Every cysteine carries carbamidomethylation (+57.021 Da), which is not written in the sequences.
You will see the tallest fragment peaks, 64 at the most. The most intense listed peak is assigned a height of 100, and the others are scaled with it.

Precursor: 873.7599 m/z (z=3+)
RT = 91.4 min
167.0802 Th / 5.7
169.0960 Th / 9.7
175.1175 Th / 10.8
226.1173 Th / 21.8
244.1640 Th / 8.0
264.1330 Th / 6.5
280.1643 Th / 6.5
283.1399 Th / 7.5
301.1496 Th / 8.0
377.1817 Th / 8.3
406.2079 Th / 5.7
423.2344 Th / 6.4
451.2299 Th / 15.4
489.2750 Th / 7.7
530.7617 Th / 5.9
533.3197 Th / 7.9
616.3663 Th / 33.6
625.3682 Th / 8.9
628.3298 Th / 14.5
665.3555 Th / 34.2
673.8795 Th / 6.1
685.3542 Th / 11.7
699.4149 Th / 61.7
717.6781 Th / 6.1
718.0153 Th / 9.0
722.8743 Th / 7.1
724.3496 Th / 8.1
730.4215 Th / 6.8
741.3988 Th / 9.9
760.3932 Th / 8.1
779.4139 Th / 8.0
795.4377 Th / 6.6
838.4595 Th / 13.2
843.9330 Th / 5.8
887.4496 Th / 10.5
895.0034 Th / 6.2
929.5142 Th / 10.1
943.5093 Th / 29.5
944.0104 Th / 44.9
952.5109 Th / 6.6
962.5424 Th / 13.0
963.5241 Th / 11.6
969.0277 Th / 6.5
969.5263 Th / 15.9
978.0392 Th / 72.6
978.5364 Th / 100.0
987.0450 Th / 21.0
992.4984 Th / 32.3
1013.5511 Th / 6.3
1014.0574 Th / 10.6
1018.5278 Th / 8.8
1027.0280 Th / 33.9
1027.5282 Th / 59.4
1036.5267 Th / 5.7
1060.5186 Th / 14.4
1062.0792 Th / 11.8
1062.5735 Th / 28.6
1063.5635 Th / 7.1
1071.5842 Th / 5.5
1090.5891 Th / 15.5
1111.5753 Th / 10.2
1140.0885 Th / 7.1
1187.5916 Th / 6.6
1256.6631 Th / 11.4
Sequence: GS[+79.9663]VGPAPSLSELDLRPPS[+79.9663]PINLSR
Confidence: uncertain
Alternatives: GSVGPAPS[+79.9663]LSELDLRPPS[+79.9663]PINLSR, uncertain
Too few site-determining ions to place the modification firmly.
Species: Mus musculus
Explained peaks, taking the likeliest candidate: 169.0960: int(PA); 175.1175: y1; 226.1173: b3-H3PO4; 283.1399: b4-H3PO4; 451.2299: b6-H3PO4; 489.2750: y4; 530.7617: y9++; 616.3663: y11-H3PO4++; 665.3555: y11++; 673.8795: y12-H3PO4++; 699.4149: y6; 722.8743: y12++; 730.4215: y13-H3PO4++; 779.4139: y13++; 838.4595: y15-H3PO4++; 843.9330: y14++; 887.4496: y15++; 895.0034: y16-H3PO4++; 962.5424: y9-H3PO4; 987.0450: y18-H3PO4++; 1027.0280: y18-H2O++; 1027.5282: y18-NH3++; 1060.5186: y9; 1111.5753: y20-NH3++; 1140.0885: y21-NH3++

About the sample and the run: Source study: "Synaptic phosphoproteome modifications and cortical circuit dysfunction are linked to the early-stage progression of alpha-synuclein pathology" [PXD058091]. The specimen is from Mus musculus. The protease here was trypsin. Spectra from Orbitrap Fusion Lumos, fragmentation method HCD.